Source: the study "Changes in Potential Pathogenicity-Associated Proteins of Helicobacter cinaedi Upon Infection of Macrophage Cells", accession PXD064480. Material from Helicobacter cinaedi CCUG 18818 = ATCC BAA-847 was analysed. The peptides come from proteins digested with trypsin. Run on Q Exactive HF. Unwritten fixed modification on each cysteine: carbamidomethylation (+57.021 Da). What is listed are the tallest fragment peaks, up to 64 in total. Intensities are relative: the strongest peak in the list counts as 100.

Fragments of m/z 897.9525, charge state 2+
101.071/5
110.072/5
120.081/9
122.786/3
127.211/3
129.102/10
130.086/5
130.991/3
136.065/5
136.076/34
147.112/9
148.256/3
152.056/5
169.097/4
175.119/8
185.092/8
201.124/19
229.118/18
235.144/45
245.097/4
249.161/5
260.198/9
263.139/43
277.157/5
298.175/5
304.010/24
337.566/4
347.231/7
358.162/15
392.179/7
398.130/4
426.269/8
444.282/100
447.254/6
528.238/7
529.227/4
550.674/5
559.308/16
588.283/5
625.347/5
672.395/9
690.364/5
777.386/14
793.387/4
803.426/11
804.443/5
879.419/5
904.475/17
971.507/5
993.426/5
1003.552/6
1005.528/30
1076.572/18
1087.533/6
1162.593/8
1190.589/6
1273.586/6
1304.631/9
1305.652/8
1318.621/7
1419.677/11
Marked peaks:
- y1-H2O, 129.102
- y1-NH3, 130.086
- imm(Y), 136.076
- y1, 147.112
- internal-PS, 185.092
- internal-SI, 201.124
- internal-LD, 229.118
- a2, 235.144
- internal-YL-CO, 249.161
- y2, 260.198
- b2, 263.139
- internal-YL, 277.157
- internal-PSI, 298.175
- y3, 347.231
- internal-YLD, 392.179
- y4-H2O, 426.269
- y4, 444.282
- y5, 559.308
- y6, 672.395
- y7, 803.426
- y8, 904.475
- y9, 1005.528
- y10, 1076.572
- y11, 1190.589
- y12, 1304.631
- y13, 1419.677
Best hit: VYLDNNATTMLDPSIK (99%)
PTMs: none
Monoisotopic mass: 1793.8870 Da
Precursor mass error: +1.9 ppm
Share of listed intensity explained: 68%
Bonds covered: 14 of 15
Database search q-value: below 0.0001
Source protein: cysteine desulfurase (nifS, A0AAI8QG93)
Residues: 4-19
Neutral mass: 1793.890 Da
Order not fixed by the main ion series: V1-Y2